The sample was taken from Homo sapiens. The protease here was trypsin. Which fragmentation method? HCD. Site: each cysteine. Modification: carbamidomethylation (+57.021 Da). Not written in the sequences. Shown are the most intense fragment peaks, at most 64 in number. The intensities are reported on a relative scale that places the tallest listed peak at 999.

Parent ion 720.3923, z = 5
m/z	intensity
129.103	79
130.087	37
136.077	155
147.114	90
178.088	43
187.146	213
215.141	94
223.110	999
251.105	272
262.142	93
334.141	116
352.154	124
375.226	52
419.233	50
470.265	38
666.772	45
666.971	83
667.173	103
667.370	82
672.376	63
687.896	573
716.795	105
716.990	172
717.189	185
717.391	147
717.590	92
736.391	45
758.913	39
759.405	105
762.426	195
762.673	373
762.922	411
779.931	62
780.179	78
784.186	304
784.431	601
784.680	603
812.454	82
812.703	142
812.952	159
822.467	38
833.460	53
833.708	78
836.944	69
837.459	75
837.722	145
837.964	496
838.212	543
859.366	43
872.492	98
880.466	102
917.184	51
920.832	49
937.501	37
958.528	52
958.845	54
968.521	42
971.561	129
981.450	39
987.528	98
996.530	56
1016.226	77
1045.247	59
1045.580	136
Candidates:
1. SYTISPNSHFHIKMRVIPDNRKYPELVLDK (confidence 0.90)
PTMs: none
Theoretical neutral mass: 3596.8926 Da
Precursor error: +9.0 ppm
Backbone bonds with an ion: 8 of 29
Precursor neutral mass: 3596.925 Da
Peaks accounted for:
129.103	y1-H2O
130.087	y1-NH3
136.077	imm(Y)
147.114	y1
223.110	a2
251.105	b2
262.142	y2
334.141	b3-H2O
352.154	b3
375.226	y3
667.370	internal PELVLD
687.896	y11^2
716.795	precursor-H2O^5
716.990	precursor-NH3^5
717.189	precursor-NH3^5 13C
717.391	precursor-NH3^5 13C2
717.590	precursor-NH3^5 13C3
958.528	y8-H2O
1016.226	y25^3
1045.247	y26^3
1045.580	y26^3 13C